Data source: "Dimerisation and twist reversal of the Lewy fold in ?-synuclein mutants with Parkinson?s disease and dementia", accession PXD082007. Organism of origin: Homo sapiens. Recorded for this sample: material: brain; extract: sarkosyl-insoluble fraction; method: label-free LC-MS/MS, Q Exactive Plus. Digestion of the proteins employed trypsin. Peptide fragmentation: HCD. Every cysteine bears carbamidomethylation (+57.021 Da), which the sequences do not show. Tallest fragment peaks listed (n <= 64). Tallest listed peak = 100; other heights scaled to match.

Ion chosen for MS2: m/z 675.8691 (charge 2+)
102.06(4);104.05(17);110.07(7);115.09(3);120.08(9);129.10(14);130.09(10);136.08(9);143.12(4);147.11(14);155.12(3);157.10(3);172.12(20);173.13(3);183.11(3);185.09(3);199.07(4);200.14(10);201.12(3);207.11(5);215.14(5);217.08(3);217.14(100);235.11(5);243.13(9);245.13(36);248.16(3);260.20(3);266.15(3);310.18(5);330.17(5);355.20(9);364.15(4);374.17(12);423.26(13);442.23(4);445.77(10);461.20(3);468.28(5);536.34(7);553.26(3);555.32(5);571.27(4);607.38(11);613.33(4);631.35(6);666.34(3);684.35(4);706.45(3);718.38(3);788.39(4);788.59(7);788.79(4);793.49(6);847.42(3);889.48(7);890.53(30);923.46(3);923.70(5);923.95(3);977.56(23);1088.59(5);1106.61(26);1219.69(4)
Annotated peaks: y1 = 147.11, y2 = 260.20, y3 = 423.26, y4 = 536.34, y5 = 607.38, y6 = 706.45, y7 = 793.49, y8 = 890.53, y8++ = 445.77, y9 = 977.56, y10 = 1106.61, y11 = 1219.69, b2 = 245.13, b3 = 374.17, b4 = 461.20, y1-H2O = 129.10, y1-NH3 = 130.09, y10-H2O = 1088.59, a2 = 217.14, internal-SP-CO = 157.10, internal-SP = 185.09, internal-ES-H2O = 199.07, internal-LE-CO = 215.14, internal-ES = 217.08, internal-LE = 243.13, internal-LES = 330.17, internal-PSVA = 355.20, internal-PSVAI = 468.28, internal-PSVAIY = 631.35, Imm-E = 102.06, Imm-M = 104.05, Imm-Y = 136.08
Likeliest peptide: MLESPSVAIYIK, probability 0.99
Molecular formula: C62H103N13O18S
Calculated mass: 1349.7265 Da
Precursor error: -2.1 ppm
Matched intensity: 73%
Bonds covered: 11 of 11
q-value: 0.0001
From protein: Sickle tail protein homolog (KIAA1217, Q5T5P2)
Protein's organism: Homo sapiens
Residues whose order the peaks leave open: none